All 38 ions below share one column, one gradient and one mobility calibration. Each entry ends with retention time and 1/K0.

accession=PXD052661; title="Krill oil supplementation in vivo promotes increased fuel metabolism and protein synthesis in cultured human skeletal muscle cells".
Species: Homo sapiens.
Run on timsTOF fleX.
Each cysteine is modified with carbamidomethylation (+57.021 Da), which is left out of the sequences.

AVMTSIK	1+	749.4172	11.3	1.144
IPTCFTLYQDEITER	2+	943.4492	36.3	1.025
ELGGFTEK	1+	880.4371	14.3	1.240
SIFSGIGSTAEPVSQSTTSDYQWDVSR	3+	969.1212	40.6	0.996
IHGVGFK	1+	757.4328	9.6	1.149
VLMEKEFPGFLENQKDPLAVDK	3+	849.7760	36.5	0.896
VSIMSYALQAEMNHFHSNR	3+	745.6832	34.0	0.911
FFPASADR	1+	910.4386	15.9	1.271
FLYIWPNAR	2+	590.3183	38.2	0.862
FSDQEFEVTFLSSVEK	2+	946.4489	47.1	1.043
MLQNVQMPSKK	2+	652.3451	13.7	0.883
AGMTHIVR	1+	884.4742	8.4	1.247
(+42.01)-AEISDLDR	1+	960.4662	26.0	1.265
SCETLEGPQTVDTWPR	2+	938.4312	27.7	0.999
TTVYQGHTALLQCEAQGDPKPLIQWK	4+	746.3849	31.0	0.910
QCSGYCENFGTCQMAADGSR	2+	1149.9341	20.5	1.086
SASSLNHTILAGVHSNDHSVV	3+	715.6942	22.8	0.885
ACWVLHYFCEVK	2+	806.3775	34.8	0.990
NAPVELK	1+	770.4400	11.5	1.160
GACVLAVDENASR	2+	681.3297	31.2	0.870
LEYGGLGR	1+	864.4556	16.2	1.227
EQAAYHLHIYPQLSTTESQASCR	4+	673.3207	24.4	0.860
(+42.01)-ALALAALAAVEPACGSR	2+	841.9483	62.5	1.050
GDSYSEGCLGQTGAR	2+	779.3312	13.2	0.908
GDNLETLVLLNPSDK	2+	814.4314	40.5	0.977
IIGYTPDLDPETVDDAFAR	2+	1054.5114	43.7	1.068
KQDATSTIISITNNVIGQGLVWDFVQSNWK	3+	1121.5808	62.2	0.988
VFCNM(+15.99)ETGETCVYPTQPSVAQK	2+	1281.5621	23.6	1.150
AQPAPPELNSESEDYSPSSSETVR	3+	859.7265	23.3	0.879
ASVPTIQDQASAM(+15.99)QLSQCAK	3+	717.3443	23.1	0.877
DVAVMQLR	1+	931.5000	23.9	1.272
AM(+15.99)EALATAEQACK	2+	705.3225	12.9	0.888
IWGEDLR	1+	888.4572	21.4	1.249
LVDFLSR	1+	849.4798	28.0	1.226
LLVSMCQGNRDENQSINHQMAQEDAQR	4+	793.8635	19.9	0.885
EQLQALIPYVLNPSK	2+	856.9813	47.8	0.992
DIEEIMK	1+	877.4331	22.7	1.247
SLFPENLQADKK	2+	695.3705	21.6	0.919